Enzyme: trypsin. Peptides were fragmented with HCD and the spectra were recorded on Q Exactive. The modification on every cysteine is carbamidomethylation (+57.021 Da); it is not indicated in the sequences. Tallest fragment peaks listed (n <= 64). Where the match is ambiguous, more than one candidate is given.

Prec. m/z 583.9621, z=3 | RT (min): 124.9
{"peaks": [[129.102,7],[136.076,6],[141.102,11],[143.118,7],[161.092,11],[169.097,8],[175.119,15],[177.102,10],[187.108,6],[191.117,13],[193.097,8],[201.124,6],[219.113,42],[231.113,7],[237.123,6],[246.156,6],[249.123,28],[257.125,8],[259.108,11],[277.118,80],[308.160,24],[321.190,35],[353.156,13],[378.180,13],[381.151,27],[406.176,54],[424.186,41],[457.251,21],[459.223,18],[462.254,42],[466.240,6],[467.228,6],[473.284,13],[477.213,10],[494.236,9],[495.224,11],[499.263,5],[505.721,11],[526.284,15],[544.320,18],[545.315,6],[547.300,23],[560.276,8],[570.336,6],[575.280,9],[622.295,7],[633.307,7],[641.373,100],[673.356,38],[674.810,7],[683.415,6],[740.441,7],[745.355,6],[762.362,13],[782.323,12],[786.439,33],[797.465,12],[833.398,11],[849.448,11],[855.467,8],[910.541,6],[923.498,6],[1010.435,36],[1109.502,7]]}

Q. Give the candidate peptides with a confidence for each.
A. LGHAQDCLDVPALNAR (98%)

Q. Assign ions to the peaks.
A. y6 = 641.373; b9 = 1010.435; y6^2 = 321.190; y5 = 544.320; y1 = 175.119; y4 = 473.284; b7 = 782.323; b9^2 = 505.721; y8 = 855.467; b10 = 1109.502; y7 = 740.441; b6 = 622.295; a2 = 143.118; y2 = 246.156

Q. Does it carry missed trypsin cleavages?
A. Zero.

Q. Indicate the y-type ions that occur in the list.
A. y1, y2, y4, y5, y6, y7 and y8.